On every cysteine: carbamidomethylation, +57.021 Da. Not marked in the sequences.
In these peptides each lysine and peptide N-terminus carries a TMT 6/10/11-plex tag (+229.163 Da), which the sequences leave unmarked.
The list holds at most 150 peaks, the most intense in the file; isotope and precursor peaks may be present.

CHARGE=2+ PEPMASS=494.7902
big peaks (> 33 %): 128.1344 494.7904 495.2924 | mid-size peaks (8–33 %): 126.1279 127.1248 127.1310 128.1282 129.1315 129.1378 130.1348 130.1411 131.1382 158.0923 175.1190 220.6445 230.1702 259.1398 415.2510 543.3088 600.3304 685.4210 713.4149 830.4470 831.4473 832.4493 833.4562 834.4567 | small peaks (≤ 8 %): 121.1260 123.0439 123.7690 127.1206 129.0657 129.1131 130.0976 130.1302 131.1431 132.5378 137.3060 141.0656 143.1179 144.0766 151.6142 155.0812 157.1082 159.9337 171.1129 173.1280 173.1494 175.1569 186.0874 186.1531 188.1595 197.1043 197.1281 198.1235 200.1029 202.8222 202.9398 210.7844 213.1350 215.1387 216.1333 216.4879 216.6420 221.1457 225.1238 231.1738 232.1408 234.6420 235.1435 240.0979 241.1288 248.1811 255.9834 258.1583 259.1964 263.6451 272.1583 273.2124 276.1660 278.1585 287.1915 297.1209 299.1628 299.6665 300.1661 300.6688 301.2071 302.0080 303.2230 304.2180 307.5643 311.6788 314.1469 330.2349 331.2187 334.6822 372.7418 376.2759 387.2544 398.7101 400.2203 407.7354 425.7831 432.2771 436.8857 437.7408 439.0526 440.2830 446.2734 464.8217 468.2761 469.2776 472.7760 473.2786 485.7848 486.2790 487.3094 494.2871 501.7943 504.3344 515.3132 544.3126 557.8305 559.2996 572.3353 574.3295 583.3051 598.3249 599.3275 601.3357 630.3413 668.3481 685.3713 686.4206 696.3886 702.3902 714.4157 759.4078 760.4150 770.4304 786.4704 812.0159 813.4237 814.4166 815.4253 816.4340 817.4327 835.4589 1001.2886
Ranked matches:
- GQQGLTR 99%
Modified residues: only the fixed ones; Formula: C38[13C]4H74N13[15N]O13; Theoretical neutral mass: 987.5664 Da; Share of listed intensity explained: 70%; Cleavages seen: 6 of 6; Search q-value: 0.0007; Protein match: Ribonucleases P/MRP protein subunit POP1 (POP1, Q99575); Protein positions: 836-842; Protein's organism: Homo sapiens; Observed mass: 987.566 Da; Residues the ladder does not order: none
Annotation: p++ at 494.79, p++ 13C at 495.29, reporter at 128.13, b4 at 600.33, y1 at 175.12, reporter at 127.13, reporter at 126.13, intact tag at 230.17, reporter at 129.14, reporter at 129.13, reporter at 127.12, b5 at 713.41, reporter at 130.14, reporter at 128.13, reporter at 130.13, reporter at 131.14, b3 at 543.31, a5 at 685.42, b2 at 415.25, y2-NH3 at 259.14, y1-NH3 at 158.09, int(GLT) at 272.16, b1 at 287.19, b4 13C at 601.34, a3 at 515.31, b5 13C at 714.42, y2 at 276.17, b4-NH3 at 583.31, p-NH3++ at 486.28, a5 13C at 686.42, y2-H2O at 258.16, y5 at 574.33, intact tag 13C at 231.17, a2 at 387.25, p-H2O++ at 485.78, y6 at 702.39, a1 at 259.20, y4 at 446.27, a4 at 572.34, b5-NH3 at 696.39, int(GL-CO) at 143.12, y1-H2O at 157.11, int(QG) at 186.09, reporter at 127.12, reporter at 131.14, int(LT-H2O) at 197.13, b3 13C at 544.31, int(LT) at 215.14, int(QGLT) at 400.22, int(QQG) at 314.15, reporter at 130.13, int(GL) at 171.11, imm R at 129.11

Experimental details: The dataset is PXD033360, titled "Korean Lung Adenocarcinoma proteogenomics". The analysed material came from Homo sapiens. Experimental condition: material: lung tissue; clinical group: never-smoker lung adenocarcinoma without EGFR or ALK alteration; extract: tryptic peptides, high-pH reversed-phase fraction, global proteome; fraction: 3. Proteins were proteolysed with trypsin. Fragment spectra were generated by HCD and measured on Q Exactive.